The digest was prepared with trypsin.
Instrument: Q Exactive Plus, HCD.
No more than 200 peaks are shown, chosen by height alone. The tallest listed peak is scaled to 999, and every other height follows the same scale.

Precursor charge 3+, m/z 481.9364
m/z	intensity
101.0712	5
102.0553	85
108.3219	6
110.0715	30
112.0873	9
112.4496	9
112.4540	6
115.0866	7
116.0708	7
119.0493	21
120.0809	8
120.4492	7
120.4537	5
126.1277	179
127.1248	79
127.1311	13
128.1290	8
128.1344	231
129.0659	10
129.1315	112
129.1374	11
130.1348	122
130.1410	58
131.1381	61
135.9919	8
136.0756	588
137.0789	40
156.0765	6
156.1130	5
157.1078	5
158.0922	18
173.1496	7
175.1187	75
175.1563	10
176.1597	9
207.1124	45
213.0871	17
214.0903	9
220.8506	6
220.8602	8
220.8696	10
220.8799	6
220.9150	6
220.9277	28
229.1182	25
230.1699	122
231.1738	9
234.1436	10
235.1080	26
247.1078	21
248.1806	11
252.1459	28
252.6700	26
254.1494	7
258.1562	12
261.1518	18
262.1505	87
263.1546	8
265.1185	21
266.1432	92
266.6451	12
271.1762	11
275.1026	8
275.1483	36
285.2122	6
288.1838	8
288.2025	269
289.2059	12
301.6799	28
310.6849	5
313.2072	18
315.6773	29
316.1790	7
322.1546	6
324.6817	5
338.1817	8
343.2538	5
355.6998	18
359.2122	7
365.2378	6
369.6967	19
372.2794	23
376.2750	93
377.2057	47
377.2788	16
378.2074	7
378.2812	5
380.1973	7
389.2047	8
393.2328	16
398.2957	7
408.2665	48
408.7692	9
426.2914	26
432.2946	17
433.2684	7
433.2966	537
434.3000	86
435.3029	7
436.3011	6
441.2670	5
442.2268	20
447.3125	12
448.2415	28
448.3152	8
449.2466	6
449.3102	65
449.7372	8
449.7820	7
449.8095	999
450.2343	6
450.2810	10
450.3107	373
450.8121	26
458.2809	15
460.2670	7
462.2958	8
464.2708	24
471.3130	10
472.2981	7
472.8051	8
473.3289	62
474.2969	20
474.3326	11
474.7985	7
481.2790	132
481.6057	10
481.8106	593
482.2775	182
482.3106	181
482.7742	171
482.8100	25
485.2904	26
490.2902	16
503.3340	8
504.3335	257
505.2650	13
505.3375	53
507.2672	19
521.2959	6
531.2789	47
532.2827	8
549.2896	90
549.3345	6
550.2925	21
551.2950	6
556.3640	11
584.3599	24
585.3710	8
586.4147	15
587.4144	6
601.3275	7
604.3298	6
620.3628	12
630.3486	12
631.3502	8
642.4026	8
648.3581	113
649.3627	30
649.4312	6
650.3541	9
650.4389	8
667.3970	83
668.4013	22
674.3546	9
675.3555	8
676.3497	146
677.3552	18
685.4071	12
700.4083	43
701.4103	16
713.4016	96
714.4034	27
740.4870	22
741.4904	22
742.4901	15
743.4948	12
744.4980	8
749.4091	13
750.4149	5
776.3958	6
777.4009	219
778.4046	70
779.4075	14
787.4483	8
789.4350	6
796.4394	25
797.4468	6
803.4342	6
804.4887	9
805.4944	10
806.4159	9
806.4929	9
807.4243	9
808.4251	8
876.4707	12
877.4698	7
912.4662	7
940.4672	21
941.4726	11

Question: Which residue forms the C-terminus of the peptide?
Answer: Lysine (K).

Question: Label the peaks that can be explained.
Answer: {"101.0712": "int(AG-CO)", "102.0553": "E immonium", "126.1277": "tag reporter", "127.1248": "tag reporter", "127.1311": "tag reporter", "128.1290": "tag reporter", "128.1344": "tag reporter", "129.0659": "int(AG)", "129.1315": "tag reporter", "129.1374": "tag reporter", "130.1348": "tag reporter", "130.1410": "tag reporter", "131.1381": "tag reporter", "136.0756": "Y immonium", "137.0789": "Y immonium isotope", "207.1124": "int(YA-CO)", "229.1182": "int(VE)", "230.1699": "tag ion", "231.1738": "tag ion isotope", "235.1080": "int(YA)", "252.6700": "y3++", "376.2750": "y1+", "377.2057": "b1+", "377.2788": "y1+ isotope", "378.2074": "b1+ isotope", "378.2812": "y1+ 2nd isotope", "433.2966": "y2+", "434.3000": "y2+ isotope", "435.3029": "y2+ 2nd isotope", "448.2415": "b2+", "449.2466": "b2+ isotope", "485.2904": "b3-CH4SO+", "504.3335": "y3+", "505.3375": "y3+ isotope", "521.2959": "a3+", "531.2789": "b3-H2O+", "532.2827": "b3-H2O+ isotope", "549.2896": "b3+", "550.2925": "b3+ isotope", "551.2950": "b3+ 2nd isotope", "584.3599": "b4-CH4SO+", "620.3628": "a4+", "630.3486": "b4-H2O+", "631.3502": "b4-H2O+ isotope", "648.3581": "b4+", "649.3627": "b4+ isotope", "667.3970": "y4+", "668.4013": "y4+ isotope", "713.4016": "b5-CH4SO+", "714.4034": "b5-CH4SO+ isotope", "749.4091": "a5+", "750.4149": "a5+ isotope", "777.4009": "b5+", "778.4046": "b5+ isotope", "779.4075": "b5+ 2nd isotope", "796.4394": "y5+", "797.4468": "y5+ isotope", "876.4707": "b6-CH4SO+", "877.4698": "b6-CH4SO+ isotope", "912.4662": "a6+", "940.4672": "b6+", "941.4726": "b6+ isotope"}

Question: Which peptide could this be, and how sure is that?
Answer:
1) [+229.1629]-M[+15.9949]ATVEYAGK[+229.1629], probability 99%

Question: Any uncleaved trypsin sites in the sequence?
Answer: It has none.

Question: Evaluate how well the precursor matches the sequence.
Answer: The mass error is +2.0 ppm, as the calculated m/z is 481.9354.

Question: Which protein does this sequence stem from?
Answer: Sulfite reductase (tusE, A0A6P1ZFL0), residues 1 to 9.

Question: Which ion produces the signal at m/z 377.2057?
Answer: The identity of the m/z 377.2057 peak is b1+: the first residue (M), charge 1+.